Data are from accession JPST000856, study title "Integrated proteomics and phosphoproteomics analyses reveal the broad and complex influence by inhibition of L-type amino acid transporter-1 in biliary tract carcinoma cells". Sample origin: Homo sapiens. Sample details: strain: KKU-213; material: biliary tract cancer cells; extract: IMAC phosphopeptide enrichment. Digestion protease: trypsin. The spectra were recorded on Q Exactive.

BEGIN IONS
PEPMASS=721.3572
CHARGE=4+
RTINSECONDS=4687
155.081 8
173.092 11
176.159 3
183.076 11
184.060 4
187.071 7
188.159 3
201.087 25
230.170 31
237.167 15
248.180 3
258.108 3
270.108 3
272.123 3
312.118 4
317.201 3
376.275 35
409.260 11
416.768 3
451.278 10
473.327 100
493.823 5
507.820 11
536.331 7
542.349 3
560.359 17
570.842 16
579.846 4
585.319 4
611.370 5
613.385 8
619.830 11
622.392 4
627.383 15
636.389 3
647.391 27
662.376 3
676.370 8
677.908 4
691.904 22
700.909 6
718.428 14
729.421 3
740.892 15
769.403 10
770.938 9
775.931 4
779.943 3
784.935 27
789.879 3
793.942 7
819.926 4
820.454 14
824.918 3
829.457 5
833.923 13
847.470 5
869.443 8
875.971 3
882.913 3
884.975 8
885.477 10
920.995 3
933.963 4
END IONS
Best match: [TMT6plex]-SSK[TMT6plex]AS[Phospho]LGS[Phospho]LEGEAEAEASSPK[TMT6plex] (prob. 0.80); [TMT6plex]-SS[Phospho]K[TMT6plex]ASLGS[Phospho]LEGEAEAEASSPK[TMT6plex] (prob. 0.20)
Same sequence; the site is what is uncertain.
Neutral mass: 2881.400 Da
Explained peaks for the first candidate: internal EA-CO (173.092) | internal EA-H2O (183.076) | internal EG (187.071) | internal EA (201.087) | cleaved tag (230.170) | y2^2 (237.167) | internal GEA (258.108) | internal AEA (272.123) | b1 (317.201) | y1 (376.275) | b4^2 (416.768) | b5-H3PO4^2 (451.278) | y2 (473.327) | b6-H3PO4^2 (507.820) | b7-H3PO4^2 (536.331) | y3-H2O (542.349) | y3 (560.359) | b7^2 (585.319) | b8-H3PO4^2 (619.830) | y4 (647.391) | b9-H3PO4^2 (676.370) | y5 (718.428) | b10-H3PO4^2 (740.892) | b11-H3PO4^2 (769.403) | b10^2 (789.879) | y6-H2O (829.457) | b12-H3PO4^2 (833.923) | y6 (847.470) | b13-H3PO4^2 (869.443) | b12^2 (882.913) | b14-H3PO4^2 (933.963)